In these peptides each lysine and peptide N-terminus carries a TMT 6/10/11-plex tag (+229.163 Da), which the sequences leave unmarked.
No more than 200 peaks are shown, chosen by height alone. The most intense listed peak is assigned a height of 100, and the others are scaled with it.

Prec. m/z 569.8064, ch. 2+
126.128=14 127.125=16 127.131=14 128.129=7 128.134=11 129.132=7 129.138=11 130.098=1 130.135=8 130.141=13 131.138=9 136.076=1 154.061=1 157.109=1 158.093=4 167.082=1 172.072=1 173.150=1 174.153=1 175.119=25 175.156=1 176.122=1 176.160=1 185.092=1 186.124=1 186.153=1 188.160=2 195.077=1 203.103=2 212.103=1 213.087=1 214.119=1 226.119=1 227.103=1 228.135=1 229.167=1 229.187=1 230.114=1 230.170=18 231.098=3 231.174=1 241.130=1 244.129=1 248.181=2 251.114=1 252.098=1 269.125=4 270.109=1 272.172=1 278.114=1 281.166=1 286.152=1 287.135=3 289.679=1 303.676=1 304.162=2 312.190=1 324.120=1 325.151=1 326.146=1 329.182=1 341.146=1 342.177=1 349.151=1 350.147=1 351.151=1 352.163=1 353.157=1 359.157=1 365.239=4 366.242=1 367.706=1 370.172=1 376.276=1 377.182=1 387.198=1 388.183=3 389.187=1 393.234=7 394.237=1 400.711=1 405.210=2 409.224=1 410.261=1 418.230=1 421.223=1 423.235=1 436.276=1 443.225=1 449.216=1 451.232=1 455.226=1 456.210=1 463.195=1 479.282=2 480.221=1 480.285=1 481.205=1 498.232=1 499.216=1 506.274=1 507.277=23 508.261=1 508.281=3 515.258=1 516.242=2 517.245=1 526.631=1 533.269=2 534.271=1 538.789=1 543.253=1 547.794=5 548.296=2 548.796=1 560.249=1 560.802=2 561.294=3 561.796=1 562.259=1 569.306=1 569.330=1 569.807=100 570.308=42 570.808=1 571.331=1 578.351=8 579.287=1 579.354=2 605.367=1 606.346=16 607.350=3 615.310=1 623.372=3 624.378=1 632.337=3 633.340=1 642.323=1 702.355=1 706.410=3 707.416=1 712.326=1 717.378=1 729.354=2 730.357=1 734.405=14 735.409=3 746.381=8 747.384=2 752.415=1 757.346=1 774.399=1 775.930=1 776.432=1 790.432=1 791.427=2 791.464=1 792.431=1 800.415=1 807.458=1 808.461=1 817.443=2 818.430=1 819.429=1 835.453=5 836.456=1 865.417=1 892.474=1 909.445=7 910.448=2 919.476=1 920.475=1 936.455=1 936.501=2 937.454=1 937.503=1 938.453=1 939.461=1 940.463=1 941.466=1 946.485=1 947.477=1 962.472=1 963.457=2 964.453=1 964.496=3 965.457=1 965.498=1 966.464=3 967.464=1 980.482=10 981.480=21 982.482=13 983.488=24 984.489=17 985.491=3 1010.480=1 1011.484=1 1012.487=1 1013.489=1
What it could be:
1. YNVQTER | 0.99
Theoretical neutral mass: 1137.5981 Da | Mass error: +0.1 ppm | Explained intensity: 73% | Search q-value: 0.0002 | Source protein: Maltase A2 (Mal-A2, P07191) | Observed mass: 1137.598 Da | Residues whose order the peaks leave open: none
Labelled peaks:
* 175.119 = y1 +R
* 304.162 = y2 +E
* 405.210 = y3 +T
* 533.269 = y4 +Q
* 632.337 = y5 +V
* 746.381 = y6 +N
* 393.234 = b1 +Y
* 507.277 = b2 +N
* 606.346 = b3 +V
* 734.405 = b4 +Q
* 835.453 = b5 +T
* 964.496 = b6 +E
* 157.109 = y1-H2O
* 158.093 = y1-NH3
* 286.152 = y2-H2O
* 287.135 = y2-NH3
* 387.198 = y3-H2O
* 388.183 = y3-NH3
* 515.258 = y4-H2O
* 516.242 = y4-NH3
* 615.310 = y5-NH3
* 729.354 = y6-NH3
* 717.378 = b4-NH3
* 817.443 = b5-H2O
* 818.430 = b5-NH3
* 946.485 = b6-H2O
* 947.477 = b6-NH3
* 365.239 = a1
* 479.282 = a2
* 578.351 = a3
* 706.410 = a4
* 807.458 = a5
* 936.501 = a6
* 560.802 = precursor-H2O++
* 561.294 = precursor-NH3++
* 569.807 = precursor++
* 186.124 = int. NV-CO
* 203.103 = int. TE-CO
* 212.103 = int. QT-H2O
* 213.087 = int. TE-H2O
* 214.119 = int. NV
* 228.135 = int. VQ
* 230.114 = int. QT
* 231.098 = int. TE
* 329.182 = int. VQT
* 341.146 = int. QTE-H2O
* 342.177 = int. NVQ
* 359.157 = int. QTE
* 443.225 = int. NVQT
* 136.076 = imm. Y
* 230.170 = intact tag
* 126.128 = reporter
* 127.125 = reporter
* 127.131 = reporter
* 128.129 = reporter
* 128.134 = reporter
* 129.132 = reporter
* 129.138 = reporter
* 130.135 = reporter
* 130.141 = reporter
* 131.138 = reporter
* 176.122 = y1 13C
* 231.174 = intact tag 13C
* 366.242 = a1 13C
* 389.187 = y3-NH3 13C
* 394.237 = b1 13C
* 480.285 = a2 13C
* 508.281 = b2 13C
* 517.245 = y4-NH3 13C
* 534.271 = y4 13C
* 561.796 = precursor-NH3++ 13C
* 570.308 = precursor++ 13C
* 570.808 = precursor++ 13C2
* 579.354 = a3 13C
* 607.350 = b3 13C
* 633.340 = y5 13C
* 707.416 = a4 13C
* 730.357 = y6-NH3 13C
* 735.409 = b4 13C
* 747.384 = y6 13C
* 808.461 = a5 13C
* 819.429 = b5-NH3 13C
* 836.456 = b5 13C
* 937.503 = a6 13C
* 965.498 = b6 13C

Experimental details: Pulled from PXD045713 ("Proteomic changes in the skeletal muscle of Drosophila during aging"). organism=Drosophila melanogaster. Sample details: run type: fraction series; strain: w1118; material: thorax (skeletal muscle), male; mixed conditions: age 1 week and 8 weeks; fraction: 11. Protease for the digest: trypsin. Fragmentation was carried out by HCD, with Orbitrap Fusion as the instrument.